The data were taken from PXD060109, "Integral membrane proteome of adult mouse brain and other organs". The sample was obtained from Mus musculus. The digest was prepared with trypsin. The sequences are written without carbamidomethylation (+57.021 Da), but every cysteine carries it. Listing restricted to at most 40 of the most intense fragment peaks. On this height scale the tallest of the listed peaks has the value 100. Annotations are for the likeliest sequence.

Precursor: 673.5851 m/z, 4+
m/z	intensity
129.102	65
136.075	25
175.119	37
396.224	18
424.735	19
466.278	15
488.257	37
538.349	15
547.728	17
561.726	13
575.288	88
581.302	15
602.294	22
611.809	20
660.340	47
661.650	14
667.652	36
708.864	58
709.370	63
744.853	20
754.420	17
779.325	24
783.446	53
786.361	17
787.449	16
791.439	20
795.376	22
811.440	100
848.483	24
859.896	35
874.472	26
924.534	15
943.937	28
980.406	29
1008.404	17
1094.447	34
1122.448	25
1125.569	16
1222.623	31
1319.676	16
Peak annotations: y1 = 175.119 | y4 = 488.257 | y5 = 575.288 | y7 = 787.449 | y8 = 874.472 | b13^2 = 744.853 | b14^2 = 795.376 | b15^2 = 859.896 | y13-17^2 = 708.864 | b10-18 = 1125.569 | b14-18^2 = 786.361 | b17-18^2 = 943.937 | y13-17^2 M+1 = 709.370
Match: KRQEVSGTEQDTETEVSLVSGQQR
How sure: probable
Modifications: none; Elemental formula: C108H183N35O45; Calculated mass: 2690.3107 Da; Share of listed intensity explained: 38%; Cleavages seen: 8 of 23; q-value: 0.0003; Taxon: Mus musculus; Measured neutral mass: 2690.311 Da
Apparently also in the isolation window: VKQDMPPPGGYGPIDYKR, charge 3, m/z 673.34; its peaks: y3 = 466.278 | y4 = 581.302 | b5 = 602.294 | y6 = 791.439 | y11 = 1222.623 | y12 = 1319.676